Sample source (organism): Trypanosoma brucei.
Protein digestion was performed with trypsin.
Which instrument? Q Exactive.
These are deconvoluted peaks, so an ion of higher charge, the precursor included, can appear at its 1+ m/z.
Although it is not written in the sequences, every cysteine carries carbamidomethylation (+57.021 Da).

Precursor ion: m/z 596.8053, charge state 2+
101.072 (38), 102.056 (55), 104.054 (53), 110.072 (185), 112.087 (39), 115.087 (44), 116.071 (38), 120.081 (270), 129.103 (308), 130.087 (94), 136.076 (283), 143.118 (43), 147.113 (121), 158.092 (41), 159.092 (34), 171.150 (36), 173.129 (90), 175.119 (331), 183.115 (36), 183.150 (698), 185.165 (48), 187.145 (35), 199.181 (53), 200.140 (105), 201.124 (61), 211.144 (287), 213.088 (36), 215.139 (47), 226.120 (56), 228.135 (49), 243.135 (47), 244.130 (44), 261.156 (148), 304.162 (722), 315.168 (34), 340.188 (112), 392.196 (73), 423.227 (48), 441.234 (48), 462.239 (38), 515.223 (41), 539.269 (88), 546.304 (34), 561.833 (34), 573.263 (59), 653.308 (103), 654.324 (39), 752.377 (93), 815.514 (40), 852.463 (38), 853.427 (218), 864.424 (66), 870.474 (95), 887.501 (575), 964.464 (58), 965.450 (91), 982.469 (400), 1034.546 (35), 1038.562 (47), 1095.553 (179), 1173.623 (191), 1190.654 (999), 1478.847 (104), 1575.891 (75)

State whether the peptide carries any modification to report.
No reportable modification.

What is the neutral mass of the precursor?
The calculation (m/z − 1.00728) × 2 returns 1191.596 Da.

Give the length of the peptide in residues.
10 residues in total.

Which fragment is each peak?
Imm-E	102.06
Imm-M	104.05
Imm-F	120.08
y1-H2O	129.10
y1-NH3	130.09
y1	147.11
a2	183.15
b2	211.14
y2-NH3	244.13
y2	261.16
internal-TVN	315.17
b3	340.19
y3	392.20
b4-H2O	423.23
b4	441.23
internal-TVNF	462.24
y4	539.27
y5	653.31
y6	752.38
y7	853.43
y8-H2O	964.46
y8-NH3	965.45
y8	982.47
y9	1095.55

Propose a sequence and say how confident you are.
PLETVNFMNK - secure

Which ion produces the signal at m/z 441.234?
m/z 441.234 represents b4, namely the first 4 residues (PLET), charge 1+.

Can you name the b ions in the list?
b2, b3 and b4.

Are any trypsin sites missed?
Count: 0.

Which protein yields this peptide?
PIH1 N-terminal domain-containing protein (Tb10.389.0670, Q388W0), residues 2 to 11.